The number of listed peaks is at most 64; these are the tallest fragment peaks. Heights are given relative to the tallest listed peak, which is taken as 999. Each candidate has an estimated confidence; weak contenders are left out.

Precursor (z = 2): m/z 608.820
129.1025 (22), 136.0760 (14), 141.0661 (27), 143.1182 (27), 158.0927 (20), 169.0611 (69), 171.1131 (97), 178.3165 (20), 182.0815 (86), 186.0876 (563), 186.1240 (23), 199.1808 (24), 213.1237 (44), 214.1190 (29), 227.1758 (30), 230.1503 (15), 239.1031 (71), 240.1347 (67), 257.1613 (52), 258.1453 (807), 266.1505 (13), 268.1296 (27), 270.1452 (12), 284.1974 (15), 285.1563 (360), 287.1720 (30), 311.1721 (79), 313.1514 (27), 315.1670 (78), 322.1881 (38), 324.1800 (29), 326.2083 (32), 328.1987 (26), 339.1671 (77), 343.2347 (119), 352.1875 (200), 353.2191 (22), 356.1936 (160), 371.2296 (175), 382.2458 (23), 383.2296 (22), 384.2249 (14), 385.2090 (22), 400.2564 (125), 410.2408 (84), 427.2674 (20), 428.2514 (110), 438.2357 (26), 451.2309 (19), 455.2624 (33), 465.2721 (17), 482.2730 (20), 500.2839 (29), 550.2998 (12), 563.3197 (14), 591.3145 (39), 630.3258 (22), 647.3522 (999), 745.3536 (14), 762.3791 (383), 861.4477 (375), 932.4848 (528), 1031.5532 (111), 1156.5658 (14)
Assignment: ANVAVDPVERF
Confidence: high, 99%
Competing matches: nothing close
Modified residues: none
Chemical formula: C54H85N15O17
Monoisotopic mass: 1215.6248 Da
Explained intensity: 63%
Backbone bonds with an ion: 8 of 10
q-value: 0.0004
Source protein: Pro-epidermal growth factor (EGF, P01133)
Position in protein: 161-171
Species: Homo sapiens
Observed mass: 1215.625 Da
Termini: one end was not made by the enzyme
Residues the ladder does not order: A1-N2, R10-F11
Marked peaks: internal VA-CO (143.12) | a2 (158.09) | b2-NH3 (169.06) | internal VA (171.11) | b2 (186.09) | internal NV-CO (186.12) | internal NV (214.12) | a3 (257.16) | b3-NH3 (268.13) | b3 (285.16) | y2 (322.19) | y5++ (324.18) | a4 (328.20) | b4-NH3 (339.17) | b4 (356.19) | internal NVAV (384.22) | internal VAVD (385.21) | a5 (427.27) | b5-NH3 (438.24) | y3 (451.23) | b5 (455.26) | internal PVER (482.27) | y4 (550.30) | y5-NH3 (630.33) | y5 (647.35) | y6-NH3 (745.35) | y6 (762.38) | y7 (861.45) | y8 (932.48) | y9 (1031.55)

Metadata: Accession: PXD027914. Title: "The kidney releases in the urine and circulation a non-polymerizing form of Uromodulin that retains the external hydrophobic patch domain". Sampled organism(s): Homo sapiens. Recorded for this sample: method: Orbitrap Fusion Lumos, chymotrypsin digest, EThcD. Digest: chymotrypsin. MS/MS fragmentation: HCD.